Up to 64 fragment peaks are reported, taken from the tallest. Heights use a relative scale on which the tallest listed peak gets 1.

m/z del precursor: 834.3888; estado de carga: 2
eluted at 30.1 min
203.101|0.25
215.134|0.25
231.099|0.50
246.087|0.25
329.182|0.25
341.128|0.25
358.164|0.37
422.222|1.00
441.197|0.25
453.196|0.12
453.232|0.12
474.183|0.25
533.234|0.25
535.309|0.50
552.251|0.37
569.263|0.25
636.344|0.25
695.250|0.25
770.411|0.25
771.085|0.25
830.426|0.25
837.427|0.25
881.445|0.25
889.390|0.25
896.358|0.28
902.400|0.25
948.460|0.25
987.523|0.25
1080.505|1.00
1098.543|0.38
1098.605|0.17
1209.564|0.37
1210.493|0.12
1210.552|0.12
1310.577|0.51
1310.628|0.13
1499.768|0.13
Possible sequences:
#1 EDITEDQSNTITSSK 99%
Chemical formula: C66H110N18O32; Error: +5.8 ppm; Backbone bonds with an ion: 7 of 14; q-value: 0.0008; Residues the ladder does not order: E1-I3, D6-Q7, S8-N9, T12-K15
Peaks accounted for: 422.222: y4, 535.309: y5, 636.344: y6, 837.427: y8, 1080.505: y10, 1209.564: y11, 1310.628: y12, 358.164: b3, 948.460: y9-NH3, 441.197: b4-H2O, 329.182: internal-NTI, 474.183: internal-TEDQ

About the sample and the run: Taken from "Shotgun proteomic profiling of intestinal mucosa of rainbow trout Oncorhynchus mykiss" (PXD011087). The sample is from Oncorhynchus mykiss. Recorded for this sample: material: posterior intestinal mucosa; treatment: Yersinia ruckeri biotype 2 (A7959-11) bath exposure; time: 3 days post exposure; extract: FASP tryptic digest. The protease used was trypsin. Note that the instrument was TripleTOF 5600.